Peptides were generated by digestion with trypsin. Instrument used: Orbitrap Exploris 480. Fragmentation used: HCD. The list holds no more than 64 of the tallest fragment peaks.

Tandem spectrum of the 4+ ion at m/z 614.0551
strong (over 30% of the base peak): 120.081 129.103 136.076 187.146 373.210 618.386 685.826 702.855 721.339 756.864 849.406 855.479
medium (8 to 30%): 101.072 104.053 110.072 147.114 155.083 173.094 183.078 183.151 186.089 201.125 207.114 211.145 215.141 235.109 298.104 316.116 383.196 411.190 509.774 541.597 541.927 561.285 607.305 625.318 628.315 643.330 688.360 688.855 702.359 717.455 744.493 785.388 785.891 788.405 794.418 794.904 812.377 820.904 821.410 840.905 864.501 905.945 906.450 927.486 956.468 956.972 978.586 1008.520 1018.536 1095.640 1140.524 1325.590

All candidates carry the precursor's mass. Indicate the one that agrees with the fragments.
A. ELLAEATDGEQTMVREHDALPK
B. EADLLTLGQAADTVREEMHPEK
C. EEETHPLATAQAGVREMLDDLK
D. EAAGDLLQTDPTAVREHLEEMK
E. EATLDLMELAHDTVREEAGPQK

B (EADLLTLGQAADTVREEMHPEK). The counts of b and y ions that match are 1 for A, 12 for B, 1 for C, 1 for D and 3 for E.

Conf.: 99%
Labelled peaks:
  101.07 imm. Q
  104.05 imm. M
  110.07 imm. H
  129.10 y(1)-H2O
  147.11 y(1)
  173.09 a(2)
  183.08 b(2)-H2O
  298.10 b(3)-H2O
  316.12 b(3)
  373.21 y(3)
  411.19 b(4)-H2O
  625.32 b(6)-H2O
  628.32 y(10)^2
  643.33 b(6)
  685.83 y(11)^2
  721.34 y(12)^2
  756.86 y(13)^2
  812.38 y(14)-NH3^2
  820.90 y(14)^2
  849.41 y(15)^2
  905.95 y(16)^2
  906.45 y(16)^2 13C
  956.47 y(17)^2
  956.97 y(17)^2 13C